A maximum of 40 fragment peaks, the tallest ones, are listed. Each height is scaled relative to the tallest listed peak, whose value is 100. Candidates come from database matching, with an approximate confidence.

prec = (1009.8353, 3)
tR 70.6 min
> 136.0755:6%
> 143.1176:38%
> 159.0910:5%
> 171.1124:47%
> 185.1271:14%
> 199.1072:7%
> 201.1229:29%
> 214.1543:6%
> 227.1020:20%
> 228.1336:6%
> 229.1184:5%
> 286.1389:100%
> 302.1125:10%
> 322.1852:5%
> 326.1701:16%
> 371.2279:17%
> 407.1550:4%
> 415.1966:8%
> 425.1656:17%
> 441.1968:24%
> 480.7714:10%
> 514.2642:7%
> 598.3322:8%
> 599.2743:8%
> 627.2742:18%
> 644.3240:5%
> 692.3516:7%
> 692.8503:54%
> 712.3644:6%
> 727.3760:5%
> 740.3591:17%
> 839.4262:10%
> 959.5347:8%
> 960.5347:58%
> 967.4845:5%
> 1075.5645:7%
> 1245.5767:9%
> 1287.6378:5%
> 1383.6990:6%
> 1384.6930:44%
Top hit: GLDIPEVDWIVQYDPPDDPK[Label:13C(6)15N(2)]EYIHR[Label:13C(6)15N(4)] (prob. 90%)
PTMs: a heavy SILAC label on K20 and a heavy SILAC label on R25; Formula: C126[13C]12H201N27[15N]6O43; Precursor error: +2.0 ppm; Matched intensity: 88%; Bond coverage: 10 of 24; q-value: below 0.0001; Order not shown by the fragments: G1-L2, I4-D14, P16-D17, P19-K20, Y22-I23
Fragment assignments: 136.08 [imm Y], 143.12 [a2], 159.09 [imm W], 171.11 [b2], 185.13 [y1], 199.11 [int. PE-CO], 201.12 [int. LD-CO], 227.10 [int. PE], 228.13 [int. VQ], 229.12 [int. LD], 286.14 [b3], 302.11 [int. DW], 322.19 [y2], 326.17 [int. DIP], 407.16 [int. QYD], 415.20 [int. DWI], 425.17 [int. DPPD], 441.20 [int. PEVD], 480.77 [y7++], 514.26 [int. VDWI], 598.33 [y4], 627.27 [int. PEVDW], 644.32 [y10++], 692.85 [y11++], 727.38 [y5], 740.36 [int. PEVDWI], 960.53 [y7], 1075.56 [y8], 1287.64 [y10], 1384.69 [y11]

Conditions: Origin (species): Homo sapiens. Sample details: strain: HEK293T; material: nuclear extract pull-down; extract: mononucleosome pull-down, in-gel digest; bait: H2AK119ub1 mononucleosome and unmodified H2A mononucleosome mixed. The sample was digested using trypsin. These are HCD spectra acquired on Q Exactive.